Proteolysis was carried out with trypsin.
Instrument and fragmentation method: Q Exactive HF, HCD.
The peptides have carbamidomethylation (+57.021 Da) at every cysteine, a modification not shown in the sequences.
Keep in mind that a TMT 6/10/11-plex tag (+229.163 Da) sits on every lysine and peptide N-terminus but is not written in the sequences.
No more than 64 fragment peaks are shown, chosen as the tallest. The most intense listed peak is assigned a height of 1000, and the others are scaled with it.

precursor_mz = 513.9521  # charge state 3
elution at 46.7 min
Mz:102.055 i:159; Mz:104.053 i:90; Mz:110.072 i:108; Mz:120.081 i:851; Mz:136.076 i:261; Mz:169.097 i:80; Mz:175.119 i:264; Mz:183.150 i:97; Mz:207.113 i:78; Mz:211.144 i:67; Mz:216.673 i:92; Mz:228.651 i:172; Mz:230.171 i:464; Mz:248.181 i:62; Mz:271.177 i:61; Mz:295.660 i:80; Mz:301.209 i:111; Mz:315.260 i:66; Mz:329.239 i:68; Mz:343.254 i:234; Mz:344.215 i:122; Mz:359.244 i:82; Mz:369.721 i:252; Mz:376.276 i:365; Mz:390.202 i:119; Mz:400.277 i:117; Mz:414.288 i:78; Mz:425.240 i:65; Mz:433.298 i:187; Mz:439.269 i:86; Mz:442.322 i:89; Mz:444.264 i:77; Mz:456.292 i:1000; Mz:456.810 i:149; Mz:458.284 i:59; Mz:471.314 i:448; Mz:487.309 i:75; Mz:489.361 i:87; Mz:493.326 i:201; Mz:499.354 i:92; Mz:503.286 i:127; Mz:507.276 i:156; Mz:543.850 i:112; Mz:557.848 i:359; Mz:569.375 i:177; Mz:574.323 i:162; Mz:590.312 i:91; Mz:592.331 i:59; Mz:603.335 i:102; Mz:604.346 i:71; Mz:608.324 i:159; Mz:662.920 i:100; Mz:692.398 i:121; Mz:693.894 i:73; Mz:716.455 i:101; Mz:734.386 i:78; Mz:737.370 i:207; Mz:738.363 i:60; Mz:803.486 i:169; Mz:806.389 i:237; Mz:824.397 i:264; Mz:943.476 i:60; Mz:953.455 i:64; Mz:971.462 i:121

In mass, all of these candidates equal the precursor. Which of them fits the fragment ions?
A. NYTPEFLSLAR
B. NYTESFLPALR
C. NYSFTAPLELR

Option B. Ion matches (b and y): 5 for A, 13 for B and 3 for C.

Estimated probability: 0.99
Matched peaks:
* 102.055 = imm. E
* 120.081 = imm. F
* 136.076 = imm. Y
* 169.097 = internal PA
* 175.119 = y1
* 183.150 = internal LP-CO
* 211.144 = internal LP
* 228.651 = y4^2+
* 230.171 = cleaved tag
* 271.177 = y2-NH3
* 344.215 = b1
* 359.244 = y3
* 439.269 = y4-NH3
* 456.292 = y4
* 507.276 = b2
* 569.375 = y5
* 590.312 = b3-H2O
* 608.324 = b3
* 716.455 = y6
* 737.370 = b4
* 803.486 = y7
* 806.389 = b5-H2O
* 824.397 = b5
* 943.476 = a6
* 953.455 = b6-H2O
* 971.462 = b6